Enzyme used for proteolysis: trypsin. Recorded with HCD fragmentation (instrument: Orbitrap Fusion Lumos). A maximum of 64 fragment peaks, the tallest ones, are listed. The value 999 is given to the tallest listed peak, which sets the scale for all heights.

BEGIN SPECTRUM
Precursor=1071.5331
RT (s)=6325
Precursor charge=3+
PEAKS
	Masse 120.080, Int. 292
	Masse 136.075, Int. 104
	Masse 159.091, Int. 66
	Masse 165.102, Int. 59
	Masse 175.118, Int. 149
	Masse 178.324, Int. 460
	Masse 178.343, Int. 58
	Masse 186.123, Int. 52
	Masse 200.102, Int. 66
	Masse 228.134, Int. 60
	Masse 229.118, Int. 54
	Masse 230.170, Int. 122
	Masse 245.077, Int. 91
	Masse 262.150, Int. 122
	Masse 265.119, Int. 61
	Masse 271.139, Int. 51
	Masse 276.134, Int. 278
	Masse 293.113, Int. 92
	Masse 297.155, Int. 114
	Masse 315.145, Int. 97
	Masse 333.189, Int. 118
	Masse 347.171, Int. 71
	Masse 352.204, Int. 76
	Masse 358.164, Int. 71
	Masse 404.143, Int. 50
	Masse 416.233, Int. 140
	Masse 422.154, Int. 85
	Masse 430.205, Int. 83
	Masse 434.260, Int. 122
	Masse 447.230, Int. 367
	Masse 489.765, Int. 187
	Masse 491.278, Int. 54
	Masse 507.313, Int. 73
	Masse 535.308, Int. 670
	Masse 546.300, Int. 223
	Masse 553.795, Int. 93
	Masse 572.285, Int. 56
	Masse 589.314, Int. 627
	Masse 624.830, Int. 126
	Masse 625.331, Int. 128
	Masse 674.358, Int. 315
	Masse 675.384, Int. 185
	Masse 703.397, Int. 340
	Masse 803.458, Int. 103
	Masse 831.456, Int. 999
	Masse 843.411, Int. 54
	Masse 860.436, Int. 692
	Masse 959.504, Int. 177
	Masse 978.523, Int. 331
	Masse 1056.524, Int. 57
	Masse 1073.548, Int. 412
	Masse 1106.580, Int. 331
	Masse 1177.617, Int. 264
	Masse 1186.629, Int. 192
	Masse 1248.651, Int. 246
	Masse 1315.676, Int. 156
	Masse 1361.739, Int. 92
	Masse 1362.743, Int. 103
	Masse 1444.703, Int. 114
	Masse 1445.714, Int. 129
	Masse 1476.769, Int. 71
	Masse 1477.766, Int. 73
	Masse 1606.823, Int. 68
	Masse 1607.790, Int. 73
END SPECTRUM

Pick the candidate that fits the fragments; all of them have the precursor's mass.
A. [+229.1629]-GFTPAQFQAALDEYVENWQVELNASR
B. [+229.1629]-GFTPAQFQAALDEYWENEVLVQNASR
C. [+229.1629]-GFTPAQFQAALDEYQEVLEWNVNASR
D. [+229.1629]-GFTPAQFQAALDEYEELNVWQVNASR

Best fit: D

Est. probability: 0.99
Ion assignments: 120.08 is immonium F | 136.08 is immonium Y | 159.09 is immonium W | 175.12 is y(1) | 200.10 is int(AQ) | 228.13 is int(LN) | 229.12 is int(LD) | 230.17 is cleaved tag | 245.08 is int(DE) | 262.15 is y(2) | 265.12 is int(EY-CO) | 271.14 is int(QAA) | 276.13 is int(QF) | 293.11 is int(EY) | 297.16 is int(PAQ) | 315.15 is int(WQ) | 333.19 is y(3) | 347.17 is int(AQF) | 404.14 is int(EYE-H2O) | 422.15 is int(EYE) | 430.21 is y(4)-NH3 | 434.26 is b(2) | 447.23 is y(4) | 507.31 is a(3) | 535.31 is b(3) | 546.30 is y(5) | 572.29 is int(PAQFQ) | 674.36 is y(6) | 703.40 is b(5) | 803.46 is a(6) | 831.46 is b(6) | 843.41 is y(7)-NH3 | 860.44 is y(7) | 959.50 is y(8) | 978.52 is b(7) | 1056.52 is y(9)-NH3 | 1073.55 is y(9) | 1106.58 is b(8) | 1177.62 is b(9) | 1186.63 is y(10) | 1248.65 is b(10) | 1315.68 is y(11) | 1361.74 is b(11) | 1362.74 is b(11) iso1 | 1444.70 is y(12) | 1445.71 is y(12) iso1 | 1476.77 is b(12) | 1477.77 is b(12) iso1 | 1607.79 is y(13)